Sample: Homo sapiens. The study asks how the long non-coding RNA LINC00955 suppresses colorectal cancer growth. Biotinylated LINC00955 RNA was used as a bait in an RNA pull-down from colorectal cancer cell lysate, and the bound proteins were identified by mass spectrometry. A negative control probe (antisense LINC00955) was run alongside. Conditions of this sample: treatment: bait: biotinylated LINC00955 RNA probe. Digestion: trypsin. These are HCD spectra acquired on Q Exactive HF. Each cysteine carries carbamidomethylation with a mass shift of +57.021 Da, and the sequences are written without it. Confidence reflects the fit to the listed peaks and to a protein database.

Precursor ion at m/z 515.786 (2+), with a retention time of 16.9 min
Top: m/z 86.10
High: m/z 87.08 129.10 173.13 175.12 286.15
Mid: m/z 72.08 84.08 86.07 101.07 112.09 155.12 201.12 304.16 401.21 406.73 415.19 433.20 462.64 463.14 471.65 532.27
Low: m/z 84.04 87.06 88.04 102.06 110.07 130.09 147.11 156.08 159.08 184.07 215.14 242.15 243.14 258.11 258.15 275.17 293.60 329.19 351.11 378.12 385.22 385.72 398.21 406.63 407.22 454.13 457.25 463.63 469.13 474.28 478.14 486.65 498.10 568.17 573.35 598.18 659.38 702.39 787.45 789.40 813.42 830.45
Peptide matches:
#1 SIQEVQK[Carbamyl]R (very likely)
Modifications: carbamylation on K7
Chemical formula: C42H75N15O15
Backbone bonds with an ion: 5 of 7
Organism: Homo sapiens
Neutral mass: 1029.557 Da
Order taken from the database: S1-I2, Q6-K7
What each peak is:
175.12 → y1
474.28 → y3
573.35 → y4
702.39 → y5
830.45 → y6
201.12 → b2
457.25 → y3-NH3
813.42 → y6-NH3
406.73 → y6-H2O(2+)
173.13 → a2
72.08 → Imm-V
84.04 → Imm-E-H2O
86.10 → Imm-L/I
101.07 → Imm-Q
102.06 → Imm-E
112.09 → Imm-R-NH3